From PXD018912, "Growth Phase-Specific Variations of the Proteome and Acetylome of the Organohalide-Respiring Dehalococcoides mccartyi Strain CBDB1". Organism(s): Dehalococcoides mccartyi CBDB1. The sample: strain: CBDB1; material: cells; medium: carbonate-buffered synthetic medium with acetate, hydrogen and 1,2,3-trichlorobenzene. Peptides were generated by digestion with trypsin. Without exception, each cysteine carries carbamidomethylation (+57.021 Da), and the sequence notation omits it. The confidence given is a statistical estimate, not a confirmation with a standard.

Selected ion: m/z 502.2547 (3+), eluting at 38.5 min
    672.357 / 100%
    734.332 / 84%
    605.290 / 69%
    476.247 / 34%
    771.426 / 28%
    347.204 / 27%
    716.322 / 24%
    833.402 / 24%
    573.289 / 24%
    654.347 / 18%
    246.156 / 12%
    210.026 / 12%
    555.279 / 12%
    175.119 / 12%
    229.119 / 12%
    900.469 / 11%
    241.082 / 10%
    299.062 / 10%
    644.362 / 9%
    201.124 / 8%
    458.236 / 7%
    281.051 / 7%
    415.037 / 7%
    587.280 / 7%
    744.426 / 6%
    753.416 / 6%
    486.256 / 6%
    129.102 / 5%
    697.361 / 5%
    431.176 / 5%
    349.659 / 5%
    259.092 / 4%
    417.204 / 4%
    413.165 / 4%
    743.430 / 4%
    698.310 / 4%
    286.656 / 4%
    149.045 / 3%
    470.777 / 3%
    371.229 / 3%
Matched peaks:
m/z 175.119: y1 +R
m/z 246.156: y2 +A
m/z 347.204: y3 +T
m/z 476.247: y4 +E
m/z 605.290: y5 +E
m/z 734.332: y6 +E
m/z 833.402: y7 +V
m/z 417.204: y7++
m/z 371.229: b3 +KLE
m/z 486.256: b4 +D
m/z 573.289: b5 +S
m/z 672.357: b6 +V
m/z 771.426: b7 +V
m/z 900.469: b8 +E
m/z 458.236: y4-H2O
m/z 587.280: y5-H2O
m/z 716.322: y6-H2O
m/z 555.279: b5-H2O
m/z 654.347: b6-H2O
m/z 753.416: b7-H2O
m/z 644.362: a6
m/z 743.430: a7
m/z 201.124: internal VE-CO
m/z 229.119: internal VE
m/z 241.082: internal EE-H2O
m/z 259.092: internal EE
m/z 431.176: internal EDSV
Peptide candidates:
* KLEDSVVEEETAR [very high, 99%]
Chemical formula: C62H105N17O26 | Theoretical neutral mass: 1503.7417 Da | Error: +0.4 ppm | Explained intensity: 88% | Taxon: Dehalococcoides mccartyi